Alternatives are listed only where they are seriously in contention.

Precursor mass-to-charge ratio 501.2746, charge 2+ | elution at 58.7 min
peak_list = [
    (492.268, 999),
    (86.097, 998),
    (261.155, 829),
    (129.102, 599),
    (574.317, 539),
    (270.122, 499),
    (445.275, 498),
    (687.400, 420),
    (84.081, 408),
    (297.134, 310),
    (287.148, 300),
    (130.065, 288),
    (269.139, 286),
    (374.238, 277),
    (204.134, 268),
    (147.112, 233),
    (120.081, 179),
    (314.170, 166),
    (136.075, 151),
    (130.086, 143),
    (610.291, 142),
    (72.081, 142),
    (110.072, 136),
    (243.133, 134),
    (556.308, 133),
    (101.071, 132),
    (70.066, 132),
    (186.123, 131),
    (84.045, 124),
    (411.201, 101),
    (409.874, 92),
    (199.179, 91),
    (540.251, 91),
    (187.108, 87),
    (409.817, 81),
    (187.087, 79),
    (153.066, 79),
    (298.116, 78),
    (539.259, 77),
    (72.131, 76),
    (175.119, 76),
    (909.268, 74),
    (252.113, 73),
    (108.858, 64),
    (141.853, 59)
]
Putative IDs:
1. QWLEALGGK - very strong
Mods: none
Molecular formula: C46H72N12O13
Error: +0.5 ppm
Share of listed intensity explained: 75%
Cleavages seen: 7 of 8
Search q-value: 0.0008
From protein: Rho GTPase-activating protein 10 (Arhgap10, Q6Y5D8)
Taxon: Mus musculus
Measured neutral mass: 1000.535 Da
Peak annotations:
mz,ion
147.112,y(1)
204.134,y(2)
261.155,y(3)
374.238,y(4)
445.275,y(5)
574.317,y(6)
687.400,y(7)
129.102,y(1)-18
130.086,y(1)-17
186.123,y(2)-18
187.108,y(2)-17
556.308,y(6)-18
297.134,b(2)-18
298.116,b(2)-17
411.201,b(3)-17
539.259,b(4)-18
610.291,b(5)-18
101.071,a(1)
287.148,a(2)
492.268,parent-18^2
243.133,internal-LE
314.170,internal-LEA
84.045,Imm-E-18
84.081,Imm-K-17
86.097,Imm-L/I

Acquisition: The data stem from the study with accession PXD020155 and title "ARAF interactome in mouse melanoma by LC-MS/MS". The material is from Mus musculus. The sample: strain: NRAS-mutated mouse melanoma cells; material: cultured melanoma cells; medium: HAM F-12 with 10% fetal bovine serum; extract: anti-ARAF immunoprecipitation, on-bead tryptic digest. Enzyme used for proteolysis: trypsin. Tandem mass spectra were obtained on Q Exactive HF-X by means of HCD fragmentation.